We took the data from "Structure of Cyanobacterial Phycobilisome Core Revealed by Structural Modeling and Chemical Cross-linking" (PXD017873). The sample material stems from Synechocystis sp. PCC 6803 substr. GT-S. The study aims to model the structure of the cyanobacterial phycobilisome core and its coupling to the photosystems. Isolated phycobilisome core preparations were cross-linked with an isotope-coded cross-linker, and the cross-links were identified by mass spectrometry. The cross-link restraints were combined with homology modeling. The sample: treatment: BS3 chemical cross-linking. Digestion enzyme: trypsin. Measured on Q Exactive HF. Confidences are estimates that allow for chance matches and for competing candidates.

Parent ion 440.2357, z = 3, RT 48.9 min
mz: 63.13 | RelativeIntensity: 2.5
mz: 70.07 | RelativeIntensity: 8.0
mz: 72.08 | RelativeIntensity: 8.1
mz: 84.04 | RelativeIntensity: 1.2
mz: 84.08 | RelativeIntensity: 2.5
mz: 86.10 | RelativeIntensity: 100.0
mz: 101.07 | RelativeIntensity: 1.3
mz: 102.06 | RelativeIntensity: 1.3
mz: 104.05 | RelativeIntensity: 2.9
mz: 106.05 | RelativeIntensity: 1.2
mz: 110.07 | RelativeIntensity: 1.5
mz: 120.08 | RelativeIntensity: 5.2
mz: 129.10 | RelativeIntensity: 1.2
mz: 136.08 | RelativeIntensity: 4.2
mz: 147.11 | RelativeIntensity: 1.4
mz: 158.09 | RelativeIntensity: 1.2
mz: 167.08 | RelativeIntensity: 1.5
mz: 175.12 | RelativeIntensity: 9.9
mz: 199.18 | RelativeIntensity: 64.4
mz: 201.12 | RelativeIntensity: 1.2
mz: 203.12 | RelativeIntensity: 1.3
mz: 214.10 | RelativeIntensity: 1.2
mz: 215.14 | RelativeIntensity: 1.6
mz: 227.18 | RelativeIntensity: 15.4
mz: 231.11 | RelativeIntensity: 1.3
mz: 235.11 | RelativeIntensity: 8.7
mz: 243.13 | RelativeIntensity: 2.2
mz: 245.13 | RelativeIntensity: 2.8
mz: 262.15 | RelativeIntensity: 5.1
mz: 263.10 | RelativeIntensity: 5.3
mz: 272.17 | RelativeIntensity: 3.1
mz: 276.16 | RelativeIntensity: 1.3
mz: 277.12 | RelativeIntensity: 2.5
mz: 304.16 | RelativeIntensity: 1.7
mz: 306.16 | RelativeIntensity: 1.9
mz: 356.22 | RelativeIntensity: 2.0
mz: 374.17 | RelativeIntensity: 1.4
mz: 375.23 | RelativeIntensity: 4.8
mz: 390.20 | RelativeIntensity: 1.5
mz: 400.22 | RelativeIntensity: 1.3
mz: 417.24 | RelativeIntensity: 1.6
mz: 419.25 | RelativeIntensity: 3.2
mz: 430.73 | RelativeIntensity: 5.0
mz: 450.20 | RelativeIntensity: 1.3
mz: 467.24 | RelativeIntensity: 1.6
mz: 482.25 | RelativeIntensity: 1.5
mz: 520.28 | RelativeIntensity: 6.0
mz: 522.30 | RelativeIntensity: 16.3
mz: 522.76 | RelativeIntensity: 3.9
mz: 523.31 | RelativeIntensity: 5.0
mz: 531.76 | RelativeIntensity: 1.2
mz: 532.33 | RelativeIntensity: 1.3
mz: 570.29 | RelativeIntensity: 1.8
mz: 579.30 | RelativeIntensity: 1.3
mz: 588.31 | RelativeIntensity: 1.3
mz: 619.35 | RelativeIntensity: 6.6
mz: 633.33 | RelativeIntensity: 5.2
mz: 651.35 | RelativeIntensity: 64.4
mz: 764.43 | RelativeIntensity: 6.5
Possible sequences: no confident match
Measured neutral mass: 1317.685 Da